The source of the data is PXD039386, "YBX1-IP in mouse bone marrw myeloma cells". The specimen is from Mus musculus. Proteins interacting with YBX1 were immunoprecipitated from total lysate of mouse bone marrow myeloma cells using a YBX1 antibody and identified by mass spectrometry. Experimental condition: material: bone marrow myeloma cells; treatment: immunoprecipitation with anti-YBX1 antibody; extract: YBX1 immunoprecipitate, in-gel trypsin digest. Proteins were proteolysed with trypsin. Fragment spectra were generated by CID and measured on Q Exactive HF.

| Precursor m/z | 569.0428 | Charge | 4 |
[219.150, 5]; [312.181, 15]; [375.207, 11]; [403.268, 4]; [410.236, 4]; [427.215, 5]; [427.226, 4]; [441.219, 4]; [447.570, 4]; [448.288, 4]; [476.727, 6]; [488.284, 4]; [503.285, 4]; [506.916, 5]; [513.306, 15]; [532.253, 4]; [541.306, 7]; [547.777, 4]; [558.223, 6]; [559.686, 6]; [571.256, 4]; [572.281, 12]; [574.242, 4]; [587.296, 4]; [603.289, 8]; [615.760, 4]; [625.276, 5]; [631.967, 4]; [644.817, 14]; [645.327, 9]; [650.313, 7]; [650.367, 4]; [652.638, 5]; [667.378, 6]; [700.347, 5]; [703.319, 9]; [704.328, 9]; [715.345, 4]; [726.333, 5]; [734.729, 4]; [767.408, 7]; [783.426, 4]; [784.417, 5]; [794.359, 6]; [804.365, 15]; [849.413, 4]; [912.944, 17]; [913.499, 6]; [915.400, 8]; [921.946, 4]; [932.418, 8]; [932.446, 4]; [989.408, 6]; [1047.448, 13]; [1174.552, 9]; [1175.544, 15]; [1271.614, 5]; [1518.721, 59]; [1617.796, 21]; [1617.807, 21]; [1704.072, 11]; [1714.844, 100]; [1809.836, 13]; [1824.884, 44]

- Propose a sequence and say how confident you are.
  ALVFQPVTELKDQTDFEHR
Confidence: secure
Close rivals: n/a

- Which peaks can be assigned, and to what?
  312.18 is y2, 441.22 is y3, 488.28 is internal LVFQ, 506.92 is y12+++, 541.31 is b5-H2O, 571.26 is y4-NH3, 572.28 is y14+++, 644.82 is y10++, 700.35 is b18+++, 703.32 is y5, 804.37 is y6, 849.41 is y14-NH3++, 912.94 is y15-H2O++, 915.40 is y7-NH3, 921.95 is y15++, 932.42 is y7, 1047.45 is y8, 1175.54 is y9, 1271.61 is y10-NH3, 1518.72 is y12, 1617.80 is y13, 1714.84 is y14, 1824.88 is y15-H2O

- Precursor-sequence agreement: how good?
  A theoretical m/z of 569.0445 puts the error at -2.9 ppm.

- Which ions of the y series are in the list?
  y2, y3, y5, y6, y7, y8, y9, y10, y12, y13, y14 and y15.